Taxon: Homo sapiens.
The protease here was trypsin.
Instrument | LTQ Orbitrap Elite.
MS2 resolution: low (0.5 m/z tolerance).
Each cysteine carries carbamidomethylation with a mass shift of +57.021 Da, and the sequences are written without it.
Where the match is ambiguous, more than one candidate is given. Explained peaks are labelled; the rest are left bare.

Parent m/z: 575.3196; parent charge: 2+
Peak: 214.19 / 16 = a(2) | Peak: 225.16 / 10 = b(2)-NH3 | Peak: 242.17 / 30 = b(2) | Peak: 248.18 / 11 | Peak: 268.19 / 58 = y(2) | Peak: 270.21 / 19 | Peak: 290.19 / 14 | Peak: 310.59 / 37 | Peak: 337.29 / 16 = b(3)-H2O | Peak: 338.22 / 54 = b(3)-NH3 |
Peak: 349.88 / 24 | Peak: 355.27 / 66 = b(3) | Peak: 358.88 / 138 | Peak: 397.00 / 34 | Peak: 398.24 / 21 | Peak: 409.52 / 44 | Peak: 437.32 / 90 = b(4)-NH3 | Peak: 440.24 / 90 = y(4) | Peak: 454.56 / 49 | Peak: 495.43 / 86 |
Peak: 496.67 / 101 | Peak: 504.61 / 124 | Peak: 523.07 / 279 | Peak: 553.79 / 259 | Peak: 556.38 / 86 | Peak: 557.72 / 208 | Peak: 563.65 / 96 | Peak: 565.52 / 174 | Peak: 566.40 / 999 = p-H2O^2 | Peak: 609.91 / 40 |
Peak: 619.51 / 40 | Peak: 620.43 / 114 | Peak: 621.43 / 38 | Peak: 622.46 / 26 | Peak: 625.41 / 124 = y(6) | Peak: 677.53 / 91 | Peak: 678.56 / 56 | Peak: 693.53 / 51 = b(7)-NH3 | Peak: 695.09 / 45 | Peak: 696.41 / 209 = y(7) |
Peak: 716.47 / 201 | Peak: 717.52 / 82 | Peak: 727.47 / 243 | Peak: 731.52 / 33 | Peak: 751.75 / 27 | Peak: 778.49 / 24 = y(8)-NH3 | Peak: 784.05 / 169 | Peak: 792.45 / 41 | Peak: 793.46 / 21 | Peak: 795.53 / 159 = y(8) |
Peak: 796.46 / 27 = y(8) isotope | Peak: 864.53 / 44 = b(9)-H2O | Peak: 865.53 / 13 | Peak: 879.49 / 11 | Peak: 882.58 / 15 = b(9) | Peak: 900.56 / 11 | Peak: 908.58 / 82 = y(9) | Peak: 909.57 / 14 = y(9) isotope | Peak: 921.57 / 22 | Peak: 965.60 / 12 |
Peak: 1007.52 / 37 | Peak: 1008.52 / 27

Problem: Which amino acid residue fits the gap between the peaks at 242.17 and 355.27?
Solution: The residue mass of leucine or isoleucine (L/I) is 113.08, which matches the gap of 113.10.

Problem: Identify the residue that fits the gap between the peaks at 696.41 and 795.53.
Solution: The residue mass of valine (V) is 99.07, which matches the gap of 99.12.

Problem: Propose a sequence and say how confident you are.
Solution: QLIVANAGDSR(+6) (99%)

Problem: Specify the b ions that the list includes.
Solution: b2, b3 and b9.

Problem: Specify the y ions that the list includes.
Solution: y2, y4, y6, y7, y8 and y9.

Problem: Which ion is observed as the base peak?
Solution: The identity of the m/z 566.40 peak is p-H2O^2: the whole peptide after loss of water.

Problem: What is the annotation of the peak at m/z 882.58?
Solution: The annotation at m/z 882.58 is b(9), which stands for the first 9 residues (QLIVANAGD), charge 1+.